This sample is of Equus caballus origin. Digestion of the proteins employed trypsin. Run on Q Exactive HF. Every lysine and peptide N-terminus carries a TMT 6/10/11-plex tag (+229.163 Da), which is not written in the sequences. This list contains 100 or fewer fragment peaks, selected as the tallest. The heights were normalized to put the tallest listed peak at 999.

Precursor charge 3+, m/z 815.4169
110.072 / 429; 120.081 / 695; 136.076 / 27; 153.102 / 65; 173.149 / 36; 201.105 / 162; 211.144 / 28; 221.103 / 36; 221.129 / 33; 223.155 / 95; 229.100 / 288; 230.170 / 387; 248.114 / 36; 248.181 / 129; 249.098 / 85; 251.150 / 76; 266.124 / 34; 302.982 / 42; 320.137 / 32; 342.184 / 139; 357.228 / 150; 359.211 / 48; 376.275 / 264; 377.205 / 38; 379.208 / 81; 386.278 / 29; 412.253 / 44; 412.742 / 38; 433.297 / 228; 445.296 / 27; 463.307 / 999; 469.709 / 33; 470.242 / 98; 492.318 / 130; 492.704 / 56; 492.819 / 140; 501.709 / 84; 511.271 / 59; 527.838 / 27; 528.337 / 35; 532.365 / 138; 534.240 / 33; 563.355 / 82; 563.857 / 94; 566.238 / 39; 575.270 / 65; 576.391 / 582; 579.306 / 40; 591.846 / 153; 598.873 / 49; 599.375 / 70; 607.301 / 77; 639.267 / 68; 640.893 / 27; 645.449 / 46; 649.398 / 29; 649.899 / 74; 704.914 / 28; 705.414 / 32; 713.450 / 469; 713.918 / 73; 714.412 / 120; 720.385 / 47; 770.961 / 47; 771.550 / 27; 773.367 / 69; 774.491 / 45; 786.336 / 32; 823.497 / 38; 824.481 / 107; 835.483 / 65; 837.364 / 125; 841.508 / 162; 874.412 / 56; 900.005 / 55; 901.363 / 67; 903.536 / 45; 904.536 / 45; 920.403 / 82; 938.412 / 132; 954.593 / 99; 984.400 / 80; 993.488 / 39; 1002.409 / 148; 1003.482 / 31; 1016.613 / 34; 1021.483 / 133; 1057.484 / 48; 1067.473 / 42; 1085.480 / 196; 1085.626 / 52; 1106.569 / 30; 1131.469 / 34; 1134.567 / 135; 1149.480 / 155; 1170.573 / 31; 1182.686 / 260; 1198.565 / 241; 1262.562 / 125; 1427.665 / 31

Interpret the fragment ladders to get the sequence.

The precursor at m/z 815.4169 with charge 3+ has a neutral mass of 2443.229 Da.

Beginning at water plus a proton (19.018), read the y ions from the C-terminus:
y1 376.275: +357.257 = K(+229.16)
y2 463.307: +87.032 = S
y3 576.391: +113.084 = L/I
y4 713.450: +137.059 = H
y5 841.508: +128.058 = Q
y6 954.593: +113.085 = L/I
y7 1085.626: +131.033 = M
y8 1182.686: +97.060 = P
The last y ion falls 1261.55 short of MH+, which corresponds to an open gap

Beginning at a proton (1.007), read the b ions from the N-terminus:
b1 377.205: +376.198 = M(+15.99) with the terminal +229.16
b3 639.267: +262.062 = possibly D + M(+15.99), or M + M (order not shown)
b4 786.336: +147.069 = F
b5 901.363: +115.027 = D
b6 1002.409: +101.046 = T
b7 1149.480: +147.071 = F
b8 1262.562: +113.082 = L/I

These steps get as far as M[+15.9949](262.062 Da)FDTFLPMLQHLSK, leaving the gaps open. Each L may be isoleucine.

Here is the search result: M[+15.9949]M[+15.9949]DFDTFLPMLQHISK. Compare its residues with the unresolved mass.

Gap 262.062 -> M[+15.9949]D (262.062)
Whole peptide: calculated 2443.236 Da, measured 2443.229.

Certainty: 99%
Explained peaks:
| m/z | ion |
|---|---|
| 110.072 | imm(H) |
| 120.081 | imm(F) |
| 201.105 | internal PM-CO |
| 211.144 | internal LP |
| 223.155 | y2-H2O^2 |
| 229.100 | internal PM |
| 230.170 | cleaved tag |
| 251.150 | internal HI |
| 266.124 | internal QH |
| 342.184 | internal LPM |
| 357.228 | y4^2 |
| 376.275 | y1 |
| 377.205 | b1 |
| 379.208 | internal LQH |
| 412.253 | y5-H2O^2 |
| 412.742 | y5-NH3^2 |
| 445.296 | y2-H2O |
| 463.307 | y2 |
| 470.242 | internal PMLQ |
| 575.270 | b3-CH4SO |
| 576.391 | y3 |
| 591.846 | y8^2 |
| 607.301 | internal PMLQH |
| 639.267 | b3 |
| 713.450 | y4 |
| 720.385 | internal PMLQHI |
| 786.336 | b4 |
| 823.497 | y5-H2O |
| 824.481 | y5-NH3 |
| 837.364 | b5-CH4SO |
| 841.508 | y5 |
| 901.363 | b5 |
| 938.412 | b6-CH4SO |
| 954.593 | y6 |
| 984.400 | b6-H2O |
| 1002.409 | b6 |
| 1085.480 | b7-CH4SO |
| 1085.626 | y7 |
| 1131.469 | b7-H2O |
| 1149.480 | b7 |
| 1182.686 | y8 |
| 1198.565 | b8-CH4SO |
| 1262.562 | b8 |
Probable second peptide in the scan: AKLPDAAATELEELVGK [z=3] - y2 433.297, y3 532.365, y4 645.449, b3 771.550, y5 774.491, y6 903.536, y7 1016.613